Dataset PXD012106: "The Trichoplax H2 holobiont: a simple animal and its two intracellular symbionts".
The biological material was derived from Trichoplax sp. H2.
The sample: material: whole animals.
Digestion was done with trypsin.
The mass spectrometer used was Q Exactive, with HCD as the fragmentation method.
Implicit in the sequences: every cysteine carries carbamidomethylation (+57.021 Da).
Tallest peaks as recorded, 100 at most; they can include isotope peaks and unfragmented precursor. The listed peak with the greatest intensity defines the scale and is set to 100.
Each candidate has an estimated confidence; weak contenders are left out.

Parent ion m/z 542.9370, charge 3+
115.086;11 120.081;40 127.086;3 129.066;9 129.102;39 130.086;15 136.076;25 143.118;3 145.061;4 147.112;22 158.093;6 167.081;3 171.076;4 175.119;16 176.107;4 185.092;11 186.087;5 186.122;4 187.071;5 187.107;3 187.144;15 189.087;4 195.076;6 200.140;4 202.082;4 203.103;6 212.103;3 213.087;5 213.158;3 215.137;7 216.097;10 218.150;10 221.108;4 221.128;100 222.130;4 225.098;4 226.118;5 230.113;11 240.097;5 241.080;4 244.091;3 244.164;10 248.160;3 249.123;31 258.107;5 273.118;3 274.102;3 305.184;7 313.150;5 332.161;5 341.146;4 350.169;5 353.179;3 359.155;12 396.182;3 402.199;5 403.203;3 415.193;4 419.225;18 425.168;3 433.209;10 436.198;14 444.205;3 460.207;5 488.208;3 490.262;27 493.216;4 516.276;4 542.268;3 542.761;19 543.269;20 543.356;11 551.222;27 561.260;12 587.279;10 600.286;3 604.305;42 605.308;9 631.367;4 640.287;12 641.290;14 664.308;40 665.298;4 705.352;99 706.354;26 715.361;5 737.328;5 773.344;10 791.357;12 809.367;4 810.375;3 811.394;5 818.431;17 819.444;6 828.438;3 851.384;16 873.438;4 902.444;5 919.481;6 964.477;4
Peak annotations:
m/z 120.081: imm(F)
m/z 129.102: y1-H2O
m/z 130.086: y1-NH3
m/z 147.112: y1
m/z 158.093: internal NA-CO
m/z 185.092: internal TT-H2O
m/z 186.087: internal NA
m/z 187.144: internal TI-CO
m/z 200.140: y2-H2O
m/z 202.082: internal NS
m/z 203.103: internal TT
m/z 212.103: internal TQ-H2O
m/z 215.137: internal TI
m/z 216.097: internal TN
m/z 218.150: y2
m/z 221.128: a2
m/z 222.130: a2 iso1
m/z 230.113: internal TQ
m/z 240.097: internal QE-H2O
m/z 249.123: b2
m/z 258.107: internal QE
m/z 273.118: internal ANS
m/z 305.184: y3
m/z 332.161: b3-H2O
m/z 341.146: internal TQE-H2O
m/z 350.169: b3
m/z 353.179: y7(2+)
m/z 359.155: internal TQE
m/z 402.199: y4-NH3
m/z 403.203: y4-NH3 iso1
m/z 419.225: y4
m/z 433.209: b4-H2O
m/z 460.207: internal TTQE
m/z 490.262: y5
m/z 561.260: b5-H2O
m/z 587.279: y6-NH3
m/z 604.305: y6
m/z 605.308: y6 iso1
m/z 705.352: y7
m/z 706.354: y7 iso1
m/z 791.357: b7-H2O
m/z 809.367: b7
m/z 810.375: b7 iso1
m/z 818.431: y8
m/z 919.481: y9
Call: TFTTQETITNANSAK [0.99]
Mods: none
Chemical formula: C68H111N19O27
Mass error: -0.3 ppm
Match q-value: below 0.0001
Protein: Glucose-6-phosphate isomerase (TRIADDRAFT_19465, B3RJ35)
Position in protein: 215-229
Observed mass: 1625.789 Da
Order not fixed by the main ion series: T1-F2, T4-E6
Apparently also in the isolation window: KGQTTYDGIIDCTR (3+), giving y1 175.119, b2 186.122, y3 436.198, b5 516.276, y4 551.222, y5 664.308, b8 851.384, b9 964.477